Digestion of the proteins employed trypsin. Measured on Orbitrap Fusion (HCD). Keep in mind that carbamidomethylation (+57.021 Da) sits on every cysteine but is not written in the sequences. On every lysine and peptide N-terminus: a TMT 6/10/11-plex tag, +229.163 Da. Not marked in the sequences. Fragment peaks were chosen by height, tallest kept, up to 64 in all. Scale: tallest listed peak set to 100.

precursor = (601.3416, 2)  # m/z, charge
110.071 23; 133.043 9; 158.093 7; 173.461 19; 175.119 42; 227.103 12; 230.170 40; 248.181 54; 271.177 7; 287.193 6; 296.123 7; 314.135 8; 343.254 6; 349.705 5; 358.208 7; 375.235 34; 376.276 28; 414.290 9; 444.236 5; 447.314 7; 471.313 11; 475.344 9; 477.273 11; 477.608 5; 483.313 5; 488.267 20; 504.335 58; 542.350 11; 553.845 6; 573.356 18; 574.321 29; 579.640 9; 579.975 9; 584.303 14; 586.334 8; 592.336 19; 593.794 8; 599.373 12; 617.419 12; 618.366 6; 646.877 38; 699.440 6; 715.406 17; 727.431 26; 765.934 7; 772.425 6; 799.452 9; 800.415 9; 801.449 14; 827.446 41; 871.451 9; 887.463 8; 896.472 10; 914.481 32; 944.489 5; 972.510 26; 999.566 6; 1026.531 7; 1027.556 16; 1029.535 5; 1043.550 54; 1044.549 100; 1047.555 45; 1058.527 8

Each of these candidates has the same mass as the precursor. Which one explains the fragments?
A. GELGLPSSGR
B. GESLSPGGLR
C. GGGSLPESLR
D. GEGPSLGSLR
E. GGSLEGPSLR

Candidate C.

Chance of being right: 99%
Labelled peaks:
m/z 158.093: y1-NH3
m/z 175.119: y1
m/z 230.170: cleaved tag
m/z 271.177: y2-NH3
m/z 287.193: b1
m/z 296.123: int. PES-H2O
m/z 314.135: int. PES
m/z 358.208: y3-NH3
m/z 375.235: y3
m/z 488.267: b4
m/z 584.303: y5-NH3
m/z 592.336: parent-H2O^2
m/z 799.452: a7
m/z 801.449: y7
m/z 827.446: b7
m/z 896.472: b8-H2O
m/z 914.481: b8
m/z 999.566: a9
m/z 1027.556: b9